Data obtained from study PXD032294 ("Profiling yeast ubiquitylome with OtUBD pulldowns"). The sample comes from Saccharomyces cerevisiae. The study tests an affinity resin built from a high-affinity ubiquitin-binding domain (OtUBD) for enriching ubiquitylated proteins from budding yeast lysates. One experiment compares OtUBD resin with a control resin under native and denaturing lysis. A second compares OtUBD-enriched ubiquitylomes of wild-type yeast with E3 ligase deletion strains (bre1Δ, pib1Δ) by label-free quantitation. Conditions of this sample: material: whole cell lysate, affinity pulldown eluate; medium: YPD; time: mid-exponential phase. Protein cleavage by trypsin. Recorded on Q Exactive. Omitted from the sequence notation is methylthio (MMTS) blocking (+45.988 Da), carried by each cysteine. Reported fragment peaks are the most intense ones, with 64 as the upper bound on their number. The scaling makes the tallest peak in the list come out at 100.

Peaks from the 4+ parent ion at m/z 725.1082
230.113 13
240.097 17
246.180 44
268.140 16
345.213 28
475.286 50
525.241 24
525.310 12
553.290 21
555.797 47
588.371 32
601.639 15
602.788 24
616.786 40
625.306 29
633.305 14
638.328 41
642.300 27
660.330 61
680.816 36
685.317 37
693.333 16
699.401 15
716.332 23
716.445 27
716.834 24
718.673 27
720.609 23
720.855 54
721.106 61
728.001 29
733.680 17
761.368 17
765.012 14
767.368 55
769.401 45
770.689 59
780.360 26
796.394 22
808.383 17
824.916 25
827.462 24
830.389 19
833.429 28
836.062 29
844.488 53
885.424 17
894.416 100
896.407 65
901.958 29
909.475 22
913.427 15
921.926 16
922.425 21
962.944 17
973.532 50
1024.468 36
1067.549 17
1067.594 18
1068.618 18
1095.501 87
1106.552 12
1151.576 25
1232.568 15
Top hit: (-17.03)-QRQELEEQAHQAQLDHEQQITQVK, high
Modifications: cyclisation to pyroglutamate on the N-terminus
Monoisotopic mass: 2896.4064 Da
Precursor error: -0.9 ppm
Cleavages seen: 18 of 23
Source protein: Uncharacterized protein YGR130C (YGR130C, P53278)
Location: 690-713
Precursor neutral mass: 2896.404 Da
Order not fixed by the main ion series: Q1-R2, Q3-E4, L14-D15, T21-Q22, V23-K24
Ions assigned: 246.180 is y(2), 475.286 is y(4), 588.371 is y(5), 844.488 is y(7), 973.532 is y(8), 555.797 is y(9)^2, 769.401 is y(13)^2, 833.429 is y(14)^2, 901.958 is y(15)^2, 601.639 is y(15)^3, 268.140 is b(2), 525.241 is b(4), 638.328 is b(5), 767.368 is b(6), 896.407 is b(7), 1024.468 is b(8), 1095.501 is b(9), 1232.568 is b(10), 616.786 is b(10)^2, 680.816 is b(11)^2, 716.332 is b(12)^2, 780.360 is b(13)^2, 894.416 is b(15)^2, 962.944 is b(16)^2, 642.300 is b(16)^3, 685.317 is b(17)^3, 728.001 is b(18)^3, 770.689 is b(19)^3, 808.383 is b(20)^3, 699.401 is y(6)-NH3, 827.462 is y(7)-NH3, 824.916 is y(14)-NH3^2, 885.424 is b(15)-H2O^2, 720.609 is parent-H2O^4, 720.855 is parent-NH3^4, 230.113 is internal-TQ, 716.834 is b(12)^2 iso1, 721.106 is parent-NH3^4 iso1